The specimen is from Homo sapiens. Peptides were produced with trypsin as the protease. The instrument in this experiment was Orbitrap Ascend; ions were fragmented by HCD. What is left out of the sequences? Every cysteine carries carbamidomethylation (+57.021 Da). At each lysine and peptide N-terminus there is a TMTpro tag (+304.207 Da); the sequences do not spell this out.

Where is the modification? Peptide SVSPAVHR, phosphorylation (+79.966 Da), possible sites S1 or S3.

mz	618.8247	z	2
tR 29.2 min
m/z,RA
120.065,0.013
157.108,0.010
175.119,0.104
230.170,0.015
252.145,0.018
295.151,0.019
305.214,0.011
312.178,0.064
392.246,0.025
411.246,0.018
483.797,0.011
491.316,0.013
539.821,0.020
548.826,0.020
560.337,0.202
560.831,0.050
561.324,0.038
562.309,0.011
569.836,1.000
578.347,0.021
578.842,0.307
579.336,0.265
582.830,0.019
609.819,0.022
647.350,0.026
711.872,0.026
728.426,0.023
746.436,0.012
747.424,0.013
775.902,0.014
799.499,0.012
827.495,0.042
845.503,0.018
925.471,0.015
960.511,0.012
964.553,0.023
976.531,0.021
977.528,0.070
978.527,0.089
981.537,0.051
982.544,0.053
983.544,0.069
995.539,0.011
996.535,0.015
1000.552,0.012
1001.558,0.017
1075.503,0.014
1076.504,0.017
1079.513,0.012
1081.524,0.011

S3 carries the modification: SVS[+79.9663]PAVHR. The fragment evidence, b1 at 392.246 and b2 at 491.316, agrees with S3 but not with S1.

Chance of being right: 0.99
Fragment assignments: {"569.836": "precursor-H3PO4^2", "579.336": "y5", "560.337": "b3-H3PO4", "175.119": "y1", "312.178": "y2", "827.495": "b6-H3PO4", "392.246": "b1", "964.553": "b7-H3PO4", "728.426": "b5-H3PO4", "609.819": "precursor-H2O^2", "295.151": "y2-NH3", "411.246": "y3", "925.471": "b6", "747.424": "y7-H3PO4", "491.316": "b2", "562.309": "y5-NH3", "305.214": "whole tag", "157.108": "y1-H2O"}